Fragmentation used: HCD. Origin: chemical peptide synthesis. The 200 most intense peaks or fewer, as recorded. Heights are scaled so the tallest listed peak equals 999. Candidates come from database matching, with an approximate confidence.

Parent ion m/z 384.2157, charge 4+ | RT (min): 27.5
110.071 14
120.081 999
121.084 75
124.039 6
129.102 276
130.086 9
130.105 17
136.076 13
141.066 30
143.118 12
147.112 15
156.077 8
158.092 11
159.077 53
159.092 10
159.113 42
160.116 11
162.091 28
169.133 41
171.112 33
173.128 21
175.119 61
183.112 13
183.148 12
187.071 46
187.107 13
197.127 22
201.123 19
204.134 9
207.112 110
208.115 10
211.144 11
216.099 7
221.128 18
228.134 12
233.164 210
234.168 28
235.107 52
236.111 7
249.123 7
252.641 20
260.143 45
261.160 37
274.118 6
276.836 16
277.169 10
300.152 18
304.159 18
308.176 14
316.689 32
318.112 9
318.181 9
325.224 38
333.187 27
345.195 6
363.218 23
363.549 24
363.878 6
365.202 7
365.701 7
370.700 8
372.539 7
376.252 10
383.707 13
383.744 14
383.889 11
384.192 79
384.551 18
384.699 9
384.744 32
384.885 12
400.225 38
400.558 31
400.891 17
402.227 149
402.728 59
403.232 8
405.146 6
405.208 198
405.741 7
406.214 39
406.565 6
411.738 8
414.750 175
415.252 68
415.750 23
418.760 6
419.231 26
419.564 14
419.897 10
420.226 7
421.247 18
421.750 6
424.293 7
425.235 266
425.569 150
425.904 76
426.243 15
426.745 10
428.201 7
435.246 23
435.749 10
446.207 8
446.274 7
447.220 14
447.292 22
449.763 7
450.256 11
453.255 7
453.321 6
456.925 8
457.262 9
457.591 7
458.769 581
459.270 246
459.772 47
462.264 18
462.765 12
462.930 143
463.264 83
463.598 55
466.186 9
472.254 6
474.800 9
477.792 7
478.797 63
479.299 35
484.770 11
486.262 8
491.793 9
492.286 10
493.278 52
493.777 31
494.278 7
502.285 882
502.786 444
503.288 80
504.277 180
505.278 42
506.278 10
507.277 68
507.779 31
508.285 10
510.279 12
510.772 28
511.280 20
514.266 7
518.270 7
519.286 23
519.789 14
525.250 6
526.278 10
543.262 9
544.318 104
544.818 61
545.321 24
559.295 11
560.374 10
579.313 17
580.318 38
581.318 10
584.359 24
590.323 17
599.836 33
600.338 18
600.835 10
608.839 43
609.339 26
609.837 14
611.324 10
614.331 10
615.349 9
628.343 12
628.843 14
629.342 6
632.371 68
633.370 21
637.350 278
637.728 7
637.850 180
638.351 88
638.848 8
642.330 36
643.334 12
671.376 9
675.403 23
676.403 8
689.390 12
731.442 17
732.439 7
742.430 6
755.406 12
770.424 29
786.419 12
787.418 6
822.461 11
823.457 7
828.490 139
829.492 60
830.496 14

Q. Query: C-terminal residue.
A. Arginine, R.

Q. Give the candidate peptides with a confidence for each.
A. FLGEMKPVKVTER, confident, 99%

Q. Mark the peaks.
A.
imm F 120.08
imm F+i 121.08
int. LG-CO 143.12
y1-NH3 158.09
int. GE-CO 159.08
int. PV-CO 169.13
int. LG 171.11
int. VT-CO 173.13
y1 175.12
int. VT-H2O 183.11
int. GE 187.07
int. PV 197.13
int. VT 201.12
a2 233.16
a2+i 234.17
y4²⁺ 252.64
int. MK 260.14
b2 261.16
y7³⁺ 276.84
y7³⁺+i 277.17
y2 304.16
y5-NH3²⁺ 308.18
y5²⁺ 316.69
int. GEM 318.11
b3 318.18
int. KPV 325.22
y9³⁺ 363.22
y9³⁺+i 363.55
y3 405.21
y7-H2O²⁺ 405.74
y3+i 406.21
y7²⁺ 414.75
y7²⁺+i 415.25
y7²⁺+2i 415.75
a4 419.23
int. PVKV 424.29
y11³⁺ 425.24
y11³⁺+i 425.57
y11³⁺+2i 425.90
int. GEMK 446.21
b4 447.22
int. KPVK 453.32
y12³⁺ 462.93
y12³⁺+i 463.26
y12³⁺+2i 463.60
y8²⁺ 478.80
y8²⁺+i 479.30
y4-H2O 486.26
y4 504.28
y4+i 505.28
y4+2i 506.28
b9-NH3²⁺ 507.28
b9-NH3²⁺+i 507.78
b9-NH3²⁺+2i 508.29
y9²⁺ 544.32
y9²⁺+i 544.82
y9²⁺+2i 545.32
y10-H2O²⁺ 599.84
y10-H2O²⁺+i 600.34
y10-H2O²⁺+2i 600.84
y10²⁺ 608.84
y10²⁺+i 609.34
y10²⁺+2i 609.84
y5-NH3 615.35
y11-H2O²⁺ 628.34
y11-H2O²⁺+i 628.84
y11-H2O²⁺+2i 629.34
y5 632.37
y5+i 633.37
y11²⁺ 637.35
y11²⁺+i 637.85
y11²⁺+2i 638.35
y11²⁺+3i 638.85
y6 731.44
y6+i 732.44
y7 828.49
y7+i 829.49
y7+2i 830.50

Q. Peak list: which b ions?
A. b2, b3 and b4.

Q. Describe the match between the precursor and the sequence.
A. The expected m/z is 384.2169, making the error -3.1 ppm.

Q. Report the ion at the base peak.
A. You are looking at imm F at m/z 120.081, which corresponds to the immonium ion of phenylalanine.